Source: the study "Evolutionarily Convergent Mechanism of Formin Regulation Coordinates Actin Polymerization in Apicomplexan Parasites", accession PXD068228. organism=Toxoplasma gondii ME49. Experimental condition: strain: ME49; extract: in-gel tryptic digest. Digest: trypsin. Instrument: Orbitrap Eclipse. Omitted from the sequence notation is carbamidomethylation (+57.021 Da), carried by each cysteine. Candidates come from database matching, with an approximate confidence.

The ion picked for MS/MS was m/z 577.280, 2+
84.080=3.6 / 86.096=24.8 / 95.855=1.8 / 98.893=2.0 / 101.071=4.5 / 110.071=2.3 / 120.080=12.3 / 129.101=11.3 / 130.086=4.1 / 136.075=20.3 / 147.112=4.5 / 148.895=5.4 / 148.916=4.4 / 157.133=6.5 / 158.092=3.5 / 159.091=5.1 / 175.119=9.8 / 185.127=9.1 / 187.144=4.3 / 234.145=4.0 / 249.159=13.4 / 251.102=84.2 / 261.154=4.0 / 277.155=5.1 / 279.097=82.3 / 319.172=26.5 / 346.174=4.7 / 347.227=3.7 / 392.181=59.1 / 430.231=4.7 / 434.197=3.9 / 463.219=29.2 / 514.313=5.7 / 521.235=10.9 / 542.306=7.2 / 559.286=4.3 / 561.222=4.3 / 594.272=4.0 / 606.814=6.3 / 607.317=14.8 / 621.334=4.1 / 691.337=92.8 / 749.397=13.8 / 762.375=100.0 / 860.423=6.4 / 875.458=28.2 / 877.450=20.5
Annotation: {"175.119": "y1 +R", "319.172": "y3 +SG", "434.197": "y4 +D", "521.235": "y5 +S", "691.337": "y7 +IG", "346.174": "y7++", "762.375": "y8 +A", "875.458": "y9 +L", "279.097": "b2 +DY", "392.181": "b3 +L", "463.219": "b4 +A", "158.092": "y1-NH3", "561.222": "y6-NH3", "251.102": "a2", "157.133": "LA-CO internal", "185.127": "LA internal", "249.159": "YL-CO internal", "277.155": "YL internal", "86.096": "L/I immonium", "136.075": "Y immonium"}
Possible sequences:
1. DYLAIGSDSGR - very strong
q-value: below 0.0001
Precursor neutral mass: 1152.545 Da
Order taken from the database: D1-Y2, I5-G6, S9-G10